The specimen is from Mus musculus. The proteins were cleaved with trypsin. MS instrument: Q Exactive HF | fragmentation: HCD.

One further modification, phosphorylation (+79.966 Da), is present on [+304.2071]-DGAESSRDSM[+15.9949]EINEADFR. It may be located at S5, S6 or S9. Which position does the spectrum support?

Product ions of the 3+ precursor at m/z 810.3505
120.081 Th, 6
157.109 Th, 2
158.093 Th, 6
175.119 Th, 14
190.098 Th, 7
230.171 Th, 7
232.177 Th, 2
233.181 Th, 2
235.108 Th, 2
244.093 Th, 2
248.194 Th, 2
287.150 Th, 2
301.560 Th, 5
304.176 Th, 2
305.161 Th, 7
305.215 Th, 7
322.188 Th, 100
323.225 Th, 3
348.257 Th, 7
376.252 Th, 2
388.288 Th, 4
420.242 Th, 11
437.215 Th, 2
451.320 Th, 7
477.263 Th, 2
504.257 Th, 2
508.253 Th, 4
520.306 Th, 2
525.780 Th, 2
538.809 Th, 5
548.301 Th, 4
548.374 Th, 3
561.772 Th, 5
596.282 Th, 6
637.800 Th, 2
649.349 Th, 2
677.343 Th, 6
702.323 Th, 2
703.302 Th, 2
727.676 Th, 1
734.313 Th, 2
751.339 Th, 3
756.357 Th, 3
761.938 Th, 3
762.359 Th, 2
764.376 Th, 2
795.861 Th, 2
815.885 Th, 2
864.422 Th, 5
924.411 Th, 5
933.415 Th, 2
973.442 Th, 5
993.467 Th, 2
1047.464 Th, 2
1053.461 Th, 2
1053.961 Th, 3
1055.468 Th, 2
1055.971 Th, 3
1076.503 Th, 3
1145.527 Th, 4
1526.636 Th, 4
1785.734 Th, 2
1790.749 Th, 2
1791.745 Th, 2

The peptide is [+304.2071]-DGAESSRDS[+79.9663]M[+15.9949]EINEADFR, with the modification on S9. A modification at S9 accounts for b7++ at 504.257 and b8++ at 561.772, whereas one at S6 does not. Placement on S9 fits b7++ at 504.257, b8++ at 561.772 and b5+ at 764.376; placement on S5 does not.

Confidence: 0.98
Fragment assignments: 175.119 (y1+) | 322.188 (y2+) | 437.215 (y3+) | 508.253 (y4+) | 751.339 (y6+) | 864.422 (y7+) | 993.467 (y8+) | 420.242 (b1+) | 477.263 (b2+) | 548.301 (b3+) | 677.343 (b4+) | 764.376 (b5+) | 504.257 (b7++) | 561.772 (b8++) | 157.109 (y1-H2O+) | 158.093 (y1-NH3+) | 304.176 (y2-H2O+) | 305.161 (y2-NH3+) | 734.313 (y6-NH3+) | 1076.503 (y9-CH4SO+) | 596.282 (b9-H3PO4++) | 520.306 (a3+) | 649.349 (a4+) | 244.093 (internal NE) | 120.081 (immonium F) | 305.215 (whole tag)